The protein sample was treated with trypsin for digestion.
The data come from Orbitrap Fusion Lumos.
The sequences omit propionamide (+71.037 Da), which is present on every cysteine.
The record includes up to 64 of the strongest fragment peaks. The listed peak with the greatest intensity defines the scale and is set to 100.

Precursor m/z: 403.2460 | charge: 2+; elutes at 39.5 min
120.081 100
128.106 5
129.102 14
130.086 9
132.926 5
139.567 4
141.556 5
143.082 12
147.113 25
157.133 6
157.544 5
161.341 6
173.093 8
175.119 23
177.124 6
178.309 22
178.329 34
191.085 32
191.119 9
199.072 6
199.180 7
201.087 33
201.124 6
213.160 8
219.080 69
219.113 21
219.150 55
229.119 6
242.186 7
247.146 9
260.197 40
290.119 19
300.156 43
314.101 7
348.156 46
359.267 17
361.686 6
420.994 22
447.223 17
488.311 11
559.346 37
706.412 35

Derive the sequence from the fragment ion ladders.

Precursor m/z 403.2460 at 2+ works out to 804.477 Da neutral mass.

With water plus a proton (19.018) as the starting point, the y ladder from the C-terminus reads:
y1 147.113: +128.095 = K
y2 260.197: +113.084 = L/I
y3 359.267: +99.070 = V
y4 488.311: +129.044 = E
y5 559.346: +71.035 = A
y6 706.412: +147.066 = F
MH+ minus the last y ion: 99.07 = V

Take a proton (1.007) as the start and read the b series from the N-terminus:
b2 247.146: +246.139 = a gap that fits F + V (order open)
b4 447.223: +200.077 = a gap that fits A + E (order open)
From the last b ion to the whole peptide (MH+ - H2O): 340.25 = an unresolved gap

For the matched peptide, VFAEVLK, the calculated mass is 804.475 Da. The masses do not tell L from I, so that choice is not read from the ladders.

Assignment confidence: 0.99
Fragment annotation:
- 120.081: F immonium
- 129.102: y1-H2O
- 130.086: y1-NH3
- 147.113: y1
- 173.093: AE-CO internal
- 191.119: FA-CO internal
- 201.087: AE internal
- 201.124: EV-CO internal
- 213.160: VL internal
- 219.113: FA internal
- 219.150: a2
- 229.119: EV internal
- 242.186: y2-H2O
- 247.146: b2
- 260.197: y2
- 300.156: AEV internal
- 348.156: FAE internal
- 359.267: y3
- 447.223: b4
- 488.311: y4
- 559.346: y5
- 706.412: y6